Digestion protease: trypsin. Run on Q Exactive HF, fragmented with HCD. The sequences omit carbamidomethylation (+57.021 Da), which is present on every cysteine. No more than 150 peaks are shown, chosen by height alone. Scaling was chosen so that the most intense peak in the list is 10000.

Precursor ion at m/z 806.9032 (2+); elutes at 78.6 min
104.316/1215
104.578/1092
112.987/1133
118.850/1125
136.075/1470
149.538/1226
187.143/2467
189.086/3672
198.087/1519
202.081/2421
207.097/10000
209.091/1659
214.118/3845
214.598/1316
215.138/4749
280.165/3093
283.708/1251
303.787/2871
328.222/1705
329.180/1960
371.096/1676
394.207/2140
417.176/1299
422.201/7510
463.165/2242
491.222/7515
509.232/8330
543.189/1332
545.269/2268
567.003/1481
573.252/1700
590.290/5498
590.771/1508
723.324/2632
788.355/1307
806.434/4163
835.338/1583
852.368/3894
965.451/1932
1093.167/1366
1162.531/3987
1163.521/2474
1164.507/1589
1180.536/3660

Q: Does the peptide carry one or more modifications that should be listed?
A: The answer is yes: cyclisation to pyroglutamate on the N-terminus.

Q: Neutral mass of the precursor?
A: 1611.792 Da, the result of (m/z minus 1.00728) times 2.

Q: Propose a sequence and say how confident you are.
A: [Gln->pyro-Glu]-QPVNSVDELNTLLTS
Chance of being right: 0.99
Other candidates: none

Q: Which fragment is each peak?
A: y2 207.097 | b5 509.232 | b5-H2O 491.222 | b4 422.201 | b6-H2O 590.290 | internal TL 215.138 | b11-H2O 1162.531 | b8 852.368 | internal VN 214.118 | y2-H2O 189.086 | b11 1180.536 | a3 280.165 | b7 723.324 | internal TL-CO 187.143 | internal NS 202.081 | a4 394.207 | internal LNT 329.180 | b9 965.451 | internal TLL 328.222 | b2 209.091 | b8-NH3 835.338

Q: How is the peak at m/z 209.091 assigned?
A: Assignment for m/z 209.091: b2, i.e. the first 2 residues (QP), charge 1+.

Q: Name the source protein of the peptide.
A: Spermatogenesis-associated protein 20-like (LOC116302051, A0A6P8IKZ6, Actinia tenebrosa), residues 775 to 789.

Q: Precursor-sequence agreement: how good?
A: Since the calculated m/z is 806.9069, the error works out to -4.5 ppm.